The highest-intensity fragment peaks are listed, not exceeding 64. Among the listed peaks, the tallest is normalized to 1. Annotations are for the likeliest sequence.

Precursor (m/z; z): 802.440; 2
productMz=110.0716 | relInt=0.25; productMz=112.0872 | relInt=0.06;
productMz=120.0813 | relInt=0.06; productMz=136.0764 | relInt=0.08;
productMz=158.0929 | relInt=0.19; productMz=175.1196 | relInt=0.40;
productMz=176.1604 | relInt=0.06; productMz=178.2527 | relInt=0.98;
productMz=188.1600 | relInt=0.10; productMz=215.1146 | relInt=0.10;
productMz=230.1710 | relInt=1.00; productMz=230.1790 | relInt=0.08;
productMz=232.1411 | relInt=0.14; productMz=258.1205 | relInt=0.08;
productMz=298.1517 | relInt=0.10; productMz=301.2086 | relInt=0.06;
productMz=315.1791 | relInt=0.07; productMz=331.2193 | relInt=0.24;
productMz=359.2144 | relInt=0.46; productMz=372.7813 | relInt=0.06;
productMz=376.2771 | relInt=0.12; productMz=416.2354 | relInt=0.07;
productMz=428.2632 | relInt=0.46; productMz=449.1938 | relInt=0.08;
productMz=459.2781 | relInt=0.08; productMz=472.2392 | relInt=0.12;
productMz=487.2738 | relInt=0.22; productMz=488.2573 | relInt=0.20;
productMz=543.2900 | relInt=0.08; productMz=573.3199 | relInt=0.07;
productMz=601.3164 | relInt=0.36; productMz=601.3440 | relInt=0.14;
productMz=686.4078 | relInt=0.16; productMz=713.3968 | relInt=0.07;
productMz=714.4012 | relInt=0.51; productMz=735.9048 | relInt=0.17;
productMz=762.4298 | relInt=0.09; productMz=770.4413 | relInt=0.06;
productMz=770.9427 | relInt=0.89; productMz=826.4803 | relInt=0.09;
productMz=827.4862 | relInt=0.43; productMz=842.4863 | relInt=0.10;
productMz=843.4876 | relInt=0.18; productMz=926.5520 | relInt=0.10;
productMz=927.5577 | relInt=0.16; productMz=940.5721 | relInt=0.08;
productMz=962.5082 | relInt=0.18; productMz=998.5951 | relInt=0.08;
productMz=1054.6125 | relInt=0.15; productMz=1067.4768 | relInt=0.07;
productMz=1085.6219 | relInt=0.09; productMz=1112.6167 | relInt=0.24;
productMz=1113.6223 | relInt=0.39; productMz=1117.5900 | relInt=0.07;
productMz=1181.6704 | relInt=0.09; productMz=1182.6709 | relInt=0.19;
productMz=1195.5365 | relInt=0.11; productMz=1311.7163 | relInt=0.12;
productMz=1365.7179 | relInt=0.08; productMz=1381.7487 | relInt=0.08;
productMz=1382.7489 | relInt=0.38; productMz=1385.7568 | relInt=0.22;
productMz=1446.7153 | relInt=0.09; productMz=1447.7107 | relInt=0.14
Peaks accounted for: 112.0872 = immonium R-NH3; 158.0929 = y1-NH3; 175.1196 = y1; 215.1146 = y2-NH3; 230.1710 = tag ion; 232.1411 = y2; 315.1791 = y3-CH4SO; 331.2193 = a1; 359.2144 = b1; 428.2632 = y4-CH4SO; 459.2781 = a2; 487.2738 = b2; 543.2900 = y5-CH4SO; 573.3199 = a3; 601.3164 = b3; 686.4078 = a4; 713.3968 = y7-CH4SO; 714.4012 = b4; 770.4413 = prec-CH4SO²⁺; 826.4803 = y8-CH4SO; 827.4862 = b5; 926.5520 = b6; 1112.6167 = b8; 1181.6704 = y11-CH4SO
Putative peptide: [TMT6plex]-EQNILVADLM[Oxidation]GR
Chance of being right: 99%
Modifications: a TMT 6/10/11-plex tag on the N-terminus and oxidation on M10; Theoretical neutral mass: 1602.8602 Da; Intensity explained: 46%; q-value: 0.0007; Taxon: Desulfitobacterium hafniense; Stretches of unproven order: A7-D8, L9-M10

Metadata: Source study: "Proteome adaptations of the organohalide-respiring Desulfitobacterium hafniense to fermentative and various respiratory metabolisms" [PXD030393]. Source species: Desulfitobacterium hafniense DCB-2. Conditions of this sample: strain: DCB-2; material: cells; extract: OFF-Gel peptide fraction; fraction: 01. Proteins were proteolysed with trypsin. Recorded with HCD fragmentation (instrument: Orbitrap Fusion Lumos).